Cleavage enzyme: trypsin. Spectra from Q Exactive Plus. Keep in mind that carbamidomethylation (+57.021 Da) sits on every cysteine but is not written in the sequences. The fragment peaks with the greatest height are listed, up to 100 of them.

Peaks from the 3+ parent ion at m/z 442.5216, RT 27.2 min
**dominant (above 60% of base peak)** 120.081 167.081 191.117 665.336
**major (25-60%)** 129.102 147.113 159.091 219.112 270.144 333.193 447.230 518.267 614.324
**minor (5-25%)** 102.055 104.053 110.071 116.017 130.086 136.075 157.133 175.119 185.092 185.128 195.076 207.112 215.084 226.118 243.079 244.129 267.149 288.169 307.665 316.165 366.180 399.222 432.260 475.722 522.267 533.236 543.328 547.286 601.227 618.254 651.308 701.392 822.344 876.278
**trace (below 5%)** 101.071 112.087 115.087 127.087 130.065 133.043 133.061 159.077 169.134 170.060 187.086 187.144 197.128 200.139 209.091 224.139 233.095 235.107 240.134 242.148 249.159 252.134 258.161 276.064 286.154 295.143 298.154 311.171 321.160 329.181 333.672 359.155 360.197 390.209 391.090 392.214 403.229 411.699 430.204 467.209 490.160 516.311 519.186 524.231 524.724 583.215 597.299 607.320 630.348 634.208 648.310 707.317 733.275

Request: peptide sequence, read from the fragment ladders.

Precursor m/z = 442.5216, charge = 3+, neutral mass = 1324.543 Da.

Beginning at water plus a proton (19.018), read the y ions from the C-terminus:
y1 147.113: +128.095 = K
y2 333.193: +186.080 = W
y3 432.260: +99.067 = V
y4 547.286: +115.026 = D
y5 707.317: +160.031 = C(+57.02)
y6 822.344: +115.027 = D
From the final y ion to the full peptide (MH+): 503.21 = a gap, not read here

That gives <gap 503.21>DCDVWK; these steps do not settle the rest.

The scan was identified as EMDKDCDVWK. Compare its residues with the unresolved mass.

EMDK accounts for the 503.21 gap (calc. 503.205).
Its calculated mass is 1324.543 Da, and the precursor gives 1324.543.

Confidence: very high
Ions assigned: [(102.055, "a1"), (104.053, "M immonium"), (129.102, "y1-H2O"), (130.086, "y1-NH3"), (133.043, "C(cam) immonium"), (147.113, "y1"), (159.091, "W immonium"), (233.095, "a2"), (243.079, "b2-H2O"), (316.165, "y2-NH3"), (333.193, "y2"), (432.260, "y3"), (467.209, "y7-NH3++"), (475.722, "y7++"), (524.231, "y8-H2O++"), (524.724, "y8-NH3++"), (533.236, "y8++"), (547.286, "y4"), (601.227, "b5-H2O"), (707.317, "y5"), (822.344, "y6"), (876.278, "b7-H2O")]